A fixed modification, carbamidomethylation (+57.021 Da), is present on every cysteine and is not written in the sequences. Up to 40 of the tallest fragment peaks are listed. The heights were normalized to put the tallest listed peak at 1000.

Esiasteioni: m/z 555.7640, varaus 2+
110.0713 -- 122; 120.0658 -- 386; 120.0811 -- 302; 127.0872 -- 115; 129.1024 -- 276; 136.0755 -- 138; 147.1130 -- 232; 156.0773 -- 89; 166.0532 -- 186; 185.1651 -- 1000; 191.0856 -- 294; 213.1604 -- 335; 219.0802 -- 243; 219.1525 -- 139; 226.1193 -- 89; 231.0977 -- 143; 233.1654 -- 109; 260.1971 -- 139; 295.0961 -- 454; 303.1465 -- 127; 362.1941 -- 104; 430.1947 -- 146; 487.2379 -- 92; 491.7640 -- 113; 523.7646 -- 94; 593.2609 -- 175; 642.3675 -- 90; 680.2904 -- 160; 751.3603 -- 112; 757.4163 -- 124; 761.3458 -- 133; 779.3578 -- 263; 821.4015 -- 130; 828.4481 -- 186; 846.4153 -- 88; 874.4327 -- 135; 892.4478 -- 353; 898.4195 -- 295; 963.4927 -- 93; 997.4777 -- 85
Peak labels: 147.1130 is y1 +K | 260.1971 is y2 +L | 821.4015 is y7 | 892.4478 is y8 +A | 963.4927 is y9 +A | 219.0802 is b2 +M[Oxidation]A | 129.1024 is y1-H2O | 828.4481 is y8-CH4SO | 874.4327 is y8-H2O | 226.1193 is b3-CH4SO | 191.0856 is a2 | 523.7646 is parent-CH4SO^2
Proposed peptide: M[Oxidation]AADM[Oxidation]GIELK
How sure: very high
Molecular formula: C45H79N11O17S2; Matched intensity: 29%; Bond coverage: 5 of 9; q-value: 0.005; Protein match: Dehydrogenase/reductase (SDR family) member 1 (dhrs1, Q6GQN9); Residues: 171-180; Protein's organism: Danio rerio; Residues whose order the peaks leave open: D4-E8

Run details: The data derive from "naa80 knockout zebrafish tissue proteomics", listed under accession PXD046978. Sample: Danio rerio. Conditions of this sample: material: gut; genotype: wild type. Proteins were cut into peptides with trypsin. Mass spectrometer Orbitrap Exploris 480, fragmentation HCD.